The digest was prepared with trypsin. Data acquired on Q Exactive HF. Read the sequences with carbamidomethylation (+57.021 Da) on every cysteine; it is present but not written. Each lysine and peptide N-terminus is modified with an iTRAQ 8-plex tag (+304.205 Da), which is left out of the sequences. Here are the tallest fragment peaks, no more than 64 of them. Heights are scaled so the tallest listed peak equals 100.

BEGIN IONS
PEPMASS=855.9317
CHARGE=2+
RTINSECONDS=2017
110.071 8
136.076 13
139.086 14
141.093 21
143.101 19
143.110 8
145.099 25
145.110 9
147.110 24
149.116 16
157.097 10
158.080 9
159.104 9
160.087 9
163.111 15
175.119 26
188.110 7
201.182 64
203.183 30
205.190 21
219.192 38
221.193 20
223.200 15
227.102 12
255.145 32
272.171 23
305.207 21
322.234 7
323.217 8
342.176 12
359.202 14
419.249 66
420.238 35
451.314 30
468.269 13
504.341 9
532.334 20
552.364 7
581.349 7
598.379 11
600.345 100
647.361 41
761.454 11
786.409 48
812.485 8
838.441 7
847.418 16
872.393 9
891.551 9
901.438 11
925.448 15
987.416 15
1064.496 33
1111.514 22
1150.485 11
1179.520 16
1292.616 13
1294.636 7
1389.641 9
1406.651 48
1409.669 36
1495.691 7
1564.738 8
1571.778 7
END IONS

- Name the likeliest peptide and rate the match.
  {"NLDYDADLQSPR": "99%"}

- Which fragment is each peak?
  * 175.119 = y1
* 272.171 = y2
* 359.202 = y3
* 600.345 = y5
* 786.409 = y7
* 901.438 = y8
* 1064.496 = y9
* 1179.520 = y10
* 1292.616 = y11
* 419.249 = b1
* 532.334 = b2
* 647.361 = b3
* 925.448 = b5
* 1111.514 = b7
* 255.145 = y2-NH3
* 342.176 = y3-NH3
* 504.341 = a2
* 847.418 = precursor-NH3^2
* 136.076 = imm. Y

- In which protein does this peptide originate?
  Beta-1,3-glucan binding protein (C7M84_011250, A0A423T1V1), residues 993 to 1004.